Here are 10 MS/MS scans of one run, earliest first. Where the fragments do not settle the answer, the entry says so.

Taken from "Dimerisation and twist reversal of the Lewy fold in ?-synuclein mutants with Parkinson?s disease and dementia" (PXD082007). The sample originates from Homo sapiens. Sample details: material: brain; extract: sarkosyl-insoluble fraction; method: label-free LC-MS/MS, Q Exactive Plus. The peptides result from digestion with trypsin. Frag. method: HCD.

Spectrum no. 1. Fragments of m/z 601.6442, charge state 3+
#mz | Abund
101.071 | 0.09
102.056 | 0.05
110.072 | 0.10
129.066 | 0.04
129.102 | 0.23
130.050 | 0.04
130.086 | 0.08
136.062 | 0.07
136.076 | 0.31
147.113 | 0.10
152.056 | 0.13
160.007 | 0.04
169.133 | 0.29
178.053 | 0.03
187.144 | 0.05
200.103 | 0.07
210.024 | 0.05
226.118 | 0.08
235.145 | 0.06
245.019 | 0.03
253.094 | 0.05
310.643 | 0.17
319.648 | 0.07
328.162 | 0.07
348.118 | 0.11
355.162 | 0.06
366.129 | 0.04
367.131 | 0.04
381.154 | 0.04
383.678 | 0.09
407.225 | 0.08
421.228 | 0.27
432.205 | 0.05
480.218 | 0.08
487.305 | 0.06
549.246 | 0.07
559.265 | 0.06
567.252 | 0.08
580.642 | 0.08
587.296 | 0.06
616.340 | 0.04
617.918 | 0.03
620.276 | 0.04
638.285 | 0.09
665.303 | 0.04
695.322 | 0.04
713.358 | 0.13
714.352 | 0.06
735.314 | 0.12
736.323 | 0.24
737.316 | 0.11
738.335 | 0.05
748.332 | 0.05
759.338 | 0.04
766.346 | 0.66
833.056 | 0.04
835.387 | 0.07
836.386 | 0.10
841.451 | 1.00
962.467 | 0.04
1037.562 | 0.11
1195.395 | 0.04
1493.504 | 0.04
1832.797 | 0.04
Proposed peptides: {"HN[Deamidated]QVSAQPVPQEPSRK": 0.98}
Calculated mass: 1801.9071 Da
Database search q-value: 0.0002
Precursor neutral mass: 1801.911 Da
Ions assigned:
841.451	y7
766.346	b7
421.228	y7++
129.102	y1-H2O
310.643	b6-H2O++
1037.562	y9
110.072	Imm-H
147.113	y1
383.678	b7++
638.285	b6
101.071	Imm-Q
480.218	b4
226.118	int QP
567.252	b5
130.086	y1-NH3
549.246	b5-H2O
319.648	b6++
200.103	int AQ
487.305	y4
355.162	int PQE
235.145	y4-H2O++
102.056	Imm-E
432.205	b8++
748.332	b7-H2O
253.094	b2
962.467	b9
381.154	b3
620.276	b6-H2O
616.340	y5

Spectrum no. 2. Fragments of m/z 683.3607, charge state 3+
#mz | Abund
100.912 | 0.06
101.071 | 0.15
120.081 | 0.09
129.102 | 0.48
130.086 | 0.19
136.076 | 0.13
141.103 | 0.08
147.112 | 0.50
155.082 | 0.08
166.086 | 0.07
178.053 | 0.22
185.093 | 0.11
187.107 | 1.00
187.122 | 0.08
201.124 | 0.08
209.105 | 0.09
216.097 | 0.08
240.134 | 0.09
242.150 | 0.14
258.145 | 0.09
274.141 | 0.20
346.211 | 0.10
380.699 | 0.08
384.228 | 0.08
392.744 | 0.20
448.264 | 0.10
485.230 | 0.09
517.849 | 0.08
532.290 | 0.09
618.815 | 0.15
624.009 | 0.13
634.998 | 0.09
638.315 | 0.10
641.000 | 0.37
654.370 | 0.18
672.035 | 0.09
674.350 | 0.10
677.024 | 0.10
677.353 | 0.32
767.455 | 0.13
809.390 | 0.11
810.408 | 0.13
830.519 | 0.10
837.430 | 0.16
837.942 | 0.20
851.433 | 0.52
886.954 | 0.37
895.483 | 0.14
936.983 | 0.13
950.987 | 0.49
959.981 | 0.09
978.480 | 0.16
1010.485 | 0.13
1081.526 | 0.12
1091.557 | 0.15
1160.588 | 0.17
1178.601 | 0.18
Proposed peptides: {"LQARGQLQAAESRYEAQK picked at isotope +1": 0.99}
Calculated mass: 2046.0606 Da
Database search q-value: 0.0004
Precursor neutral mass: 2047.060 Da (M+1 peak)
Ions assigned:
851.433	b15++
147.112	y1
950.987	b17++
129.102	y1-H2O
886.954	b16++
677.353	prec-NH3+++
130.086	y1-NH3
654.370	b6
101.071	Imm-Q
618.815	b12-NH3++
242.150	b2
136.076	Imm-Y
767.455	b7
1010.485	y8
1081.526	y9
638.315	y5
677.024	prec-H2O+++
346.211	y3
448.264	b8++
258.145	y2-NH3
384.228	b7++

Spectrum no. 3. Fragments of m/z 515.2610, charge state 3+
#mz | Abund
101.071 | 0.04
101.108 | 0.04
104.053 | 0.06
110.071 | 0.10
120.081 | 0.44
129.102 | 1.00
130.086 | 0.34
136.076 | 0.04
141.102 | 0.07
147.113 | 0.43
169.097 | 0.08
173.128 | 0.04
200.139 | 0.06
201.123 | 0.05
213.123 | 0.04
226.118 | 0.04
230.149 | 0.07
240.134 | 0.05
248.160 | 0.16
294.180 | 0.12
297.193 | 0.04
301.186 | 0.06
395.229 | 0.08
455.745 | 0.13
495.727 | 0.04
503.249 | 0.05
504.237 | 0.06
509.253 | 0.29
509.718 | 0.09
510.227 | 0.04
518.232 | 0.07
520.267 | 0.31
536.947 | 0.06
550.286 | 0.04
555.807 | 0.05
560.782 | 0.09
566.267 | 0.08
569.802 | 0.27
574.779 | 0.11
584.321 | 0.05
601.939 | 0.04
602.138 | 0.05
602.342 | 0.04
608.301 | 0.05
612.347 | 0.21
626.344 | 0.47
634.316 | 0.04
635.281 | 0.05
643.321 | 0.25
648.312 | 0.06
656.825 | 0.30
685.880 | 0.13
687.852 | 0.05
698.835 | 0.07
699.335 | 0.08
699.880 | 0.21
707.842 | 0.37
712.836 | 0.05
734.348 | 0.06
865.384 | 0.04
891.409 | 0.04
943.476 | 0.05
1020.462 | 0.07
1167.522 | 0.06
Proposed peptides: {"KEGERQC[Carbamidomethyl]FLFTK picked at isotope +1": 0.99}
Calculated mass: 1541.7660 Da
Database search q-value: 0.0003
Precursor neutral mass: 1542.761 Da (M+1 peak)
Ions assigned:
129.102	y1-H2O
120.081	Imm-F
147.113	y1
707.842	y11++
130.086	y1-NH3
509.253	prec-NH3+++
643.321	y10++
248.160	y2
574.779	b9++
509.718	b8-NH3++
699.335	y11-NH3++
395.229	y3
566.267	b9-NH3++
698.835	b11++
518.232	b8++
230.149	a2
648.312	b10++
943.476	y7
240.134	b2-H2O
634.316	y10-H2O++
101.071	Imm-Q
101.108	a1
550.286	y8++

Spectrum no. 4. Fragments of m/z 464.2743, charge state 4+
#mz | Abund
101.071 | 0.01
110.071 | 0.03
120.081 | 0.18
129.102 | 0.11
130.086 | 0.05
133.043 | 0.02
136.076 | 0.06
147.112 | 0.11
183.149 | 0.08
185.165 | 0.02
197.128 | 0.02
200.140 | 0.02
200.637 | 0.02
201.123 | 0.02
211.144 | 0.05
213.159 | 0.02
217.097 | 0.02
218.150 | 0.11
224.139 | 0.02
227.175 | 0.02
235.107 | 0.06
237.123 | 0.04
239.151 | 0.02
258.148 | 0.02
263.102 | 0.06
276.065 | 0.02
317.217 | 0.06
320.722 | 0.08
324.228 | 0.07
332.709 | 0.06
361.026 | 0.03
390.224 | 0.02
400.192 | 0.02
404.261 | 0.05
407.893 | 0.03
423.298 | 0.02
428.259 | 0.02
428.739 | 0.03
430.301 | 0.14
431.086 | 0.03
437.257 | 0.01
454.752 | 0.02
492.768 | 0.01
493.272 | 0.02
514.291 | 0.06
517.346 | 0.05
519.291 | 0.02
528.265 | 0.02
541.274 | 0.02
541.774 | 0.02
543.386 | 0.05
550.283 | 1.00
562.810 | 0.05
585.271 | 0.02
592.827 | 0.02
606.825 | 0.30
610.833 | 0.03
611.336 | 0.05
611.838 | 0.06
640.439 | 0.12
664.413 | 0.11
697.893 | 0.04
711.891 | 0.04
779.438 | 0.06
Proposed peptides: {"VRTASGQRQDLPILVAK picked at isotope +2": 0.99}
Calculated mass: 1851.0690 Da
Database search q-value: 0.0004
Precursor neutral mass: 1853.068 Da (M+2 peak)
Ions assigned:
550.283	b10++
606.825	b11++
120.081	b2-NH3++
430.301	y4
640.439	y6
218.150	y2
129.102	y1-H2O
147.112	y1
183.149	int LP-CO
320.722	y6++
324.228	int LPI
317.217	y3
543.386	y5
211.144	int LP
130.086	y1-NH3
711.891	b13++
428.739	b8++
423.298	int PILV
185.165	int LV-CO
541.774	b10-NH3++
541.274	b10-H2O++
213.159	int LV
200.140	y2-H2O
239.151	b2-NH3
227.175	int IL
428.259	b4
258.148	b5++
493.272	b9++ 13C
201.123	y2-NH3
400.192	int RQD
101.071	Imm-Q
492.768	b9++

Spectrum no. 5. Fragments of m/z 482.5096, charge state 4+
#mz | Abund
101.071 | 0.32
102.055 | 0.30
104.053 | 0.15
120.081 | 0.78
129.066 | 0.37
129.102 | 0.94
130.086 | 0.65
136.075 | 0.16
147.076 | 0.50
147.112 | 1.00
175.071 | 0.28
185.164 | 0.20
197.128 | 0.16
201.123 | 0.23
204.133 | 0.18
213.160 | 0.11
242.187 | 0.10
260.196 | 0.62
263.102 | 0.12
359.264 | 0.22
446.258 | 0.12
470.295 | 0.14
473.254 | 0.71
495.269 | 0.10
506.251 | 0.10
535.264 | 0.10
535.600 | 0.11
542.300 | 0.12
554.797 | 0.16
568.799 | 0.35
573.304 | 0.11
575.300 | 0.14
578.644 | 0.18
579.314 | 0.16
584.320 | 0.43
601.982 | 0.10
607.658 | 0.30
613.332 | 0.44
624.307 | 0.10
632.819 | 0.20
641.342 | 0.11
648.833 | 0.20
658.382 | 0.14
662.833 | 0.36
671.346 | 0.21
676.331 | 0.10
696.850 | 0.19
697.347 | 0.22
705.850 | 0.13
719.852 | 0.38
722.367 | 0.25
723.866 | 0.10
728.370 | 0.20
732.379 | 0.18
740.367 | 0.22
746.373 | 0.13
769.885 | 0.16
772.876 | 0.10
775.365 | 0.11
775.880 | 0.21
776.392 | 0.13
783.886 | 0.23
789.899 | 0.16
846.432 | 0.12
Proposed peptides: {"SSQVQRRFFMGNQVLK picked at isotope +2": 0.99}
Calculated mass: 1924.0101 Da
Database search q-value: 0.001
Precursor neutral mass: 1926.009 Da (M+2 peak)
Ions assigned:
147.112	y1
129.102	y1-H2O
120.081	Imm-F
130.086	y1-NH3
260.196	y2
147.076	a2
613.332	y15+++
584.320	y14+++
719.852	b12++
662.833	b11++
568.799	b9++
101.071	Imm-Q
175.071	b2
783.886	b13++
359.264	y3
185.164	int VL-CO
104.053	Imm-M
658.382	y6
470.295	y4-NH3
213.160	int VL
775.365	b13-NH3++
495.269	b8++
242.187	y2-H2O

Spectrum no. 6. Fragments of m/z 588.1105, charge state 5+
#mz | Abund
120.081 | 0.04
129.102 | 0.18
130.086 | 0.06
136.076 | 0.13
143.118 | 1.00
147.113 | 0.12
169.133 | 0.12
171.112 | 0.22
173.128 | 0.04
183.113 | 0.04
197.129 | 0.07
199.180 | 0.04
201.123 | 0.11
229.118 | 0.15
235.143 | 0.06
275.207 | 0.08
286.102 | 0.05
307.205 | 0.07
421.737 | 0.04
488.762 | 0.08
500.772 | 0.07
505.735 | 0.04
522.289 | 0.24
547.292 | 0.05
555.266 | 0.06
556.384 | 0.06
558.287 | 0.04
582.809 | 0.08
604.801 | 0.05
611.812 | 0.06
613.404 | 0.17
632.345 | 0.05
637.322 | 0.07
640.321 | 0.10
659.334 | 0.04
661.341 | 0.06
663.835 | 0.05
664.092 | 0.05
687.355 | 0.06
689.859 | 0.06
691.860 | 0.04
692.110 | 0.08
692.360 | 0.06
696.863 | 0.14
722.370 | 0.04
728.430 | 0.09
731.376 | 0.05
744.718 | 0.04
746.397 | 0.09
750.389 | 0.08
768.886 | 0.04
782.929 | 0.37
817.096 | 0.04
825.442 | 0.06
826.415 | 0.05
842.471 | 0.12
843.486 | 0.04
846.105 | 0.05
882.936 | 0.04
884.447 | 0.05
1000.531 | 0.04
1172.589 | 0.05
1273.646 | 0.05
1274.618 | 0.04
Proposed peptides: {"GIIDSTVGEHRQVVAVTGDGTNDGPALKK picked at isotope +2": 0.99}
Calculated mass: 2933.5207 Da
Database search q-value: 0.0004
Precursor neutral mass: 2935.516 Da (M+2 peak)
Ions assigned:
143.118	a2
171.112	b2
129.102	y1-H2O
613.404	y6
229.118	int ID
696.863	b13++
147.113	y1
842.471	y8
201.123	int TV
746.397	b14++
728.430	y7
275.207	y2
750.389	y22+++
637.322	y13++
500.772	y10++
307.205	y6++
130.086	y1-NH3
825.442	y8-NH3
556.384	y5
884.447	y26+++
1273.646	y13
1172.589	y12
846.105	y25+++
731.376	y21+++
817.096	y24+++
421.737	y8++
183.113	int TV-H2O
173.128	int TV-CO
722.370	y15++
1000.531	y10
558.287	y11++

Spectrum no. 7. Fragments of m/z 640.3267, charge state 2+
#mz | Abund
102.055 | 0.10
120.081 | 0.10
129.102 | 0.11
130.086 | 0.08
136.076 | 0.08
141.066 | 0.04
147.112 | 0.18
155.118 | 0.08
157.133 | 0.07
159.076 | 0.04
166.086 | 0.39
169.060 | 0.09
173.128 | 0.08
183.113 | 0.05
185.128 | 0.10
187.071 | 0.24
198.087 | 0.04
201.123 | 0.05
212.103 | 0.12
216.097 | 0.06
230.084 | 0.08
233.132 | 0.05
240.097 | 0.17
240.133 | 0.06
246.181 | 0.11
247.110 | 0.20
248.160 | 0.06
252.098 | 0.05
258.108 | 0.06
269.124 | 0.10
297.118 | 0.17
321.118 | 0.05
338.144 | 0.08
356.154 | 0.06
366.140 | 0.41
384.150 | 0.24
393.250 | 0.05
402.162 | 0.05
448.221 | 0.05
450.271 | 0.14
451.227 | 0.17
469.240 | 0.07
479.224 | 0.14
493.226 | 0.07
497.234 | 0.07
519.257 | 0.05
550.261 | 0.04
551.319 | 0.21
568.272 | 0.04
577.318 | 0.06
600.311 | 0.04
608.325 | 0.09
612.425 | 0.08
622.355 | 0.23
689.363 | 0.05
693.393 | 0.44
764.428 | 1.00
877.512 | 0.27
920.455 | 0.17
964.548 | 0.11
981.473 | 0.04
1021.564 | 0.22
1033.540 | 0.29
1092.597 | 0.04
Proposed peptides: {"VM[Oxidation]IDDISELTK": 0.80, "other": 0.20}
Precursor neutral mass: 1278.639 Da
Ions assigned:
1033.540	y9
247.110	b2
147.112	y1
920.455	y8
129.102	y1-H2O
102.055	Imm-E
608.325	prec-CH4SO++
130.086	y1-NH3
577.318	y5
248.160	y2
183.113	b2-CH4SO

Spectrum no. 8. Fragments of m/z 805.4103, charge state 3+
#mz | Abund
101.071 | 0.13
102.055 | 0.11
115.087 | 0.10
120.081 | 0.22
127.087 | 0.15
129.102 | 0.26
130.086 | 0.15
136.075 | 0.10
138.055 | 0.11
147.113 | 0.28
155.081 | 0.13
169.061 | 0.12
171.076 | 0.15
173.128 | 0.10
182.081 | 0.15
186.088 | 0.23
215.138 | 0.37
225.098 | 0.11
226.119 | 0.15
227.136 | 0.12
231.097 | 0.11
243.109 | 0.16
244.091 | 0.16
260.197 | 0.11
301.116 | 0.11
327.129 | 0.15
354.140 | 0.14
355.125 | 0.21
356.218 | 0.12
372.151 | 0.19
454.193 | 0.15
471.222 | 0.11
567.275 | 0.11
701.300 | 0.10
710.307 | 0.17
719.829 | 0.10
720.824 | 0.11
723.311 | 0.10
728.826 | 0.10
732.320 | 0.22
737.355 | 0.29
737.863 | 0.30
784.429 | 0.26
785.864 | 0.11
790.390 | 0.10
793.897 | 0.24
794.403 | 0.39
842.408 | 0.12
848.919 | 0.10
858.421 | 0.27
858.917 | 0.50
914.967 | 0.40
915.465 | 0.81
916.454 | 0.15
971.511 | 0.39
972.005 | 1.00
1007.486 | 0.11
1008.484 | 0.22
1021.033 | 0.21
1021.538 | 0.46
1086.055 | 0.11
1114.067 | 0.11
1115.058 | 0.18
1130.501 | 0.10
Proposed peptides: {"ANGEVIIEIPTRAC[Carbamidomethyl]EGQENAIK picked at isotope +2": 0.90}
Calculated mass: 2411.2115 Da
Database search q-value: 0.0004
Precursor neutral mass: 2413.209 Da (M+2 peak)
Ions assigned:
972.005	y17++ 13C
915.465	y16++ 13C
858.917	y15++ 13C
1021.538	y18++ 13C
914.967	y16++
971.511	y17++
794.403	y14++ 13C
737.863	y13++ 13C
737.355	y13++
147.113	y1
858.421	y15++
129.102	y1-H2O
793.897	y14++
186.088	b2
1021.033	y18++
355.125	b4-NH3
372.151	b4
243.109	b3
454.193	b5-NH3
130.086	y1-NH3
354.140	b4-H2O
101.071	Imm-Q
169.061	b2-NH3
356.218	int IIE
301.116	int NGE
567.275	b6-NH3
471.222	b5
260.197	y2
1114.067	y20++
102.055	Imm-E
225.098	b3-H2O

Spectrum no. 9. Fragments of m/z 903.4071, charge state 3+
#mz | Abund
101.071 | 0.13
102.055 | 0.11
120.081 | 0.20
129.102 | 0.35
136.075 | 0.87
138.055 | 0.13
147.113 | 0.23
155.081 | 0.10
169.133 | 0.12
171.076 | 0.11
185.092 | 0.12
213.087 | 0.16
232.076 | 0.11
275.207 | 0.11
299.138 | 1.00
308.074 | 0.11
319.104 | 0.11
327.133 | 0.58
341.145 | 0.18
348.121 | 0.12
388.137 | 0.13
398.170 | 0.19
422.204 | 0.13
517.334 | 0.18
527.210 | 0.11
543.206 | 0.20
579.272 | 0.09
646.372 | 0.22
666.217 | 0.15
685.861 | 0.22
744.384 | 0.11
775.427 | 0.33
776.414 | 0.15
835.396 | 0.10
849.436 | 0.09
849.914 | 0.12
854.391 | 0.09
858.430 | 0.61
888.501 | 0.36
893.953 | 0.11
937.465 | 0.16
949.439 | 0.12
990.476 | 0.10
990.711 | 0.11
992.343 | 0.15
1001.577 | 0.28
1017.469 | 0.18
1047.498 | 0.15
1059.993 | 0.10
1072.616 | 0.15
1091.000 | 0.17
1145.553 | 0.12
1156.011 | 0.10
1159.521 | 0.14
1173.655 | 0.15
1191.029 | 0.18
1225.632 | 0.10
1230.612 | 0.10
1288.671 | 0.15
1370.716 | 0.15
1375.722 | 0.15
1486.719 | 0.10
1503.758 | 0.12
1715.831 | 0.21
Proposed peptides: {"YYAEM[Oxidation]C[Carbamidomethyl]ASPDQSDTALLEEELKK picked at isotope +1": 0.98}
Calculated mass: 2706.2041 Da
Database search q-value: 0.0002
Precursor neutral mass: 2707.199 Da (M+1 peak)
Ions assigned:
299.138	a2
136.075	Imm-Y
858.430	y15++
327.133	b2
888.501	y7
129.102	y1-H2O
775.427	y6
1001.577	y8
147.113	y1
646.372	y5
1715.831	y15
398.170	b3
517.334	y4
1017.469	y18++
1191.029	y21++
341.145	int PDQ
1091.000	y19++
213.087	int PD
937.465	y17++
992.343	b8
1173.655	y10
1288.671	y11
1072.616	y9
1375.722	y12
101.071	Imm-Q
849.914	y15-NH3++
1503.758	y13
185.092	int SP
348.121	int AEM[Oxidation]
102.055	Imm-E
527.210	b4
232.076	int C[Carbamidomethyl]A
319.104	int C[Carbamidomethyl]AS
275.207	y2
308.074	int M[Oxidation]C[Carbamidomethyl]
849.436	y15-H2O++

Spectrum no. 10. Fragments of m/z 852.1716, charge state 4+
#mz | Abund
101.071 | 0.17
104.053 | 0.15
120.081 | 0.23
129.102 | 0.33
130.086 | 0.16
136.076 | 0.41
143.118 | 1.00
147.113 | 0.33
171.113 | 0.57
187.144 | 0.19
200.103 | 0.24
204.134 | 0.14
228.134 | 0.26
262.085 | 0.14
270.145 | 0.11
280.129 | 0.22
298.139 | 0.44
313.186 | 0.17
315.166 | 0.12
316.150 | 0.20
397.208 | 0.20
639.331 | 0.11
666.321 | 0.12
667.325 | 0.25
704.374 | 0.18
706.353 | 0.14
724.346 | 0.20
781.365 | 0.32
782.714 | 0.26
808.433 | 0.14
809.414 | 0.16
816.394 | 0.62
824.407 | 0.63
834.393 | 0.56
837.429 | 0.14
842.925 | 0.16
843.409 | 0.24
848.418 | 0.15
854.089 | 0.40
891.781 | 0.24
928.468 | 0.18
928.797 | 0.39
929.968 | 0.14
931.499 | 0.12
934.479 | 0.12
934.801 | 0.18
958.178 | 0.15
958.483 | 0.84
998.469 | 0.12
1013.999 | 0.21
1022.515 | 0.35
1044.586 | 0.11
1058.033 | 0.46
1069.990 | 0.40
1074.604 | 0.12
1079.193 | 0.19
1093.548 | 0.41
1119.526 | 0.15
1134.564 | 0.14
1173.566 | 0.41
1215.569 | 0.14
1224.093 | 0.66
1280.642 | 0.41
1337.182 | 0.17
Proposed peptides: {"AVGSSMAQLLTC[Carbamidomethyl]AAQGNEHYTGVAARETAQALK picked at isotope +1": 0.90}
Calculated mass: 3403.6613 Da
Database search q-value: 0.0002
Precursor neutral mass: 3404.657 Da (M+1 peak)
Ions assigned:
143.118	a2
958.483	y18++
1224.093	y23++
816.394	y23+++
171.113	b2
1058.033	y20++
1093.548	y21++
1280.642	y24++
136.076	Imm-Y
1173.566	y22++
854.089	y24+++
1022.515	y19++
147.113	y1
129.102	y1-H2O
782.714	y22+++
228.134	b3
891.781	y25+++
200.103	int AQ
1013.999	y19-NH3++
101.071	Imm-Q
313.186	int AQL
1337.182	y25++
130.086	y1-NH3
104.053	Imm-M
808.433	y15++
1215.569	y23-NH3++
929.968	y17++
262.085	int TC[Carbamidomethyl]
934.479	y26+++
315.166	b4
639.331	y18+++